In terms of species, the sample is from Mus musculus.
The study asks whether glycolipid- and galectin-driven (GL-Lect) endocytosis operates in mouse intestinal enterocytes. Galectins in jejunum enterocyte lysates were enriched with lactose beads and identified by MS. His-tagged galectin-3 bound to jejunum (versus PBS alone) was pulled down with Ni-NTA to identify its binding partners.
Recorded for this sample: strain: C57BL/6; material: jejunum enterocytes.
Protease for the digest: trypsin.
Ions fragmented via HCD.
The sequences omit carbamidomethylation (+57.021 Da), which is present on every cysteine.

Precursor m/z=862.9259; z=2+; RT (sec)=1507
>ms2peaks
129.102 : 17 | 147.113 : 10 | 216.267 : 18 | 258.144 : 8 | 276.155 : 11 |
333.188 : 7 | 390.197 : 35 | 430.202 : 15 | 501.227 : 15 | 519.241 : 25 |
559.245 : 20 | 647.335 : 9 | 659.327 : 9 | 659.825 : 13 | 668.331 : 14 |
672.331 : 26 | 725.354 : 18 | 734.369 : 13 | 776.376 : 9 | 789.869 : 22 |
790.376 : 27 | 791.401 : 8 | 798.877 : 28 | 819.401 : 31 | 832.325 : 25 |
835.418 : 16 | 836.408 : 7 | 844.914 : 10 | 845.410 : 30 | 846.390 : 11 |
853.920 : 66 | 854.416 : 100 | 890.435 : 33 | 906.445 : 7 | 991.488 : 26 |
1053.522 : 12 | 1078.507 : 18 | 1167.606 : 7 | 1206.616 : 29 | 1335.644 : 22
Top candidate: ASRDEIFATSKENEK (high)
PTMs: none
Calculated monoisotopic mass: 1723.8377 Da
Share of listed intensity explained: 82%
From protein: Myosin-11 (Myh11, O08638)
Protein's organism: Mus musculus
Identified fragments:
147.113,y1
276.155,y2
390.197,y3
519.241,y4
647.335,y5
734.369,y6
835.418,y7
906.445,y8
1053.522,y9
430.202,b4
559.245,b5
672.331,b6
819.401,b7
890.435,b8
991.488,b9
1078.507,b10
1206.616,b11
1335.644,b12
668.331,b12²⁺
725.354,b13²⁺
789.869,b14²⁺
129.102,y1-H2O
258.144,y2-H2O
501.227,y4-H2O
659.327,b12-H2O²⁺
659.825,b12-NH3²⁺
791.401,a7
853.920,prec-H2O²⁺
854.416,prec-NH3²⁺
790.376,b14²⁺ isotope